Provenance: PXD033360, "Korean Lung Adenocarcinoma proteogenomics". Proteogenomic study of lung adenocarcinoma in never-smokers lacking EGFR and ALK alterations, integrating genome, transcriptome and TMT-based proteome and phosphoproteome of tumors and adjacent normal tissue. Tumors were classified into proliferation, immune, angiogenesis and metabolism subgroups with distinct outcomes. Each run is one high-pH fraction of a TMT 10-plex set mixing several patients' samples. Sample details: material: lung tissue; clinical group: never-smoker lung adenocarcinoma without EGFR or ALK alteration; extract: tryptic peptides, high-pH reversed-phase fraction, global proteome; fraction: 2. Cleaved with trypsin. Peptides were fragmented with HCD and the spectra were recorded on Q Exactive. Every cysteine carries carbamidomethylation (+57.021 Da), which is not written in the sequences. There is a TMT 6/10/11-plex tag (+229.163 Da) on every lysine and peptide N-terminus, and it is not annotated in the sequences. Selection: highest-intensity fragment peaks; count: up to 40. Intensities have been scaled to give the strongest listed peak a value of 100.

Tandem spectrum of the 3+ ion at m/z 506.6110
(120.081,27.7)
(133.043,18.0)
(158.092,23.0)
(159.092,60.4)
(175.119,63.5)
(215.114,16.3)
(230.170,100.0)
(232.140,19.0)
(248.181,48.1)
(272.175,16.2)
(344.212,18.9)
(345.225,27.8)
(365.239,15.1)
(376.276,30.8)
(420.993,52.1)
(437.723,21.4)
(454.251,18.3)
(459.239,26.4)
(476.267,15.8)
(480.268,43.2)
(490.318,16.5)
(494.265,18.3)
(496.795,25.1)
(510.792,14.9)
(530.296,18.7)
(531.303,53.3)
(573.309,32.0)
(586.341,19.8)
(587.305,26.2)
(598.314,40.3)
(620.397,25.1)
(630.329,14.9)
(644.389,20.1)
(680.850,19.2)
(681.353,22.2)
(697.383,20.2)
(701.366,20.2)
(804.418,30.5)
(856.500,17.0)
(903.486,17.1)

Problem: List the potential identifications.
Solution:
1) NDRVCLWIGR [0.99]

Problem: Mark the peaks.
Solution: 133.043 Imm-C(cam); 158.092 y1-NH3; 159.092 Imm-W; 175.119 y1; 215.114 y2-NH3; 230.170 cleaved tag; 232.140 y2; 344.212 b1; 345.225 y3; 437.723 b5++; 459.239 b2; 494.265 b6++; 530.296 y8++; 531.303 y4; 587.305 b7++; 598.314 b3-NH3; 644.389 y5; 697.383 b4-NH3; 804.418 y6; 903.486 y7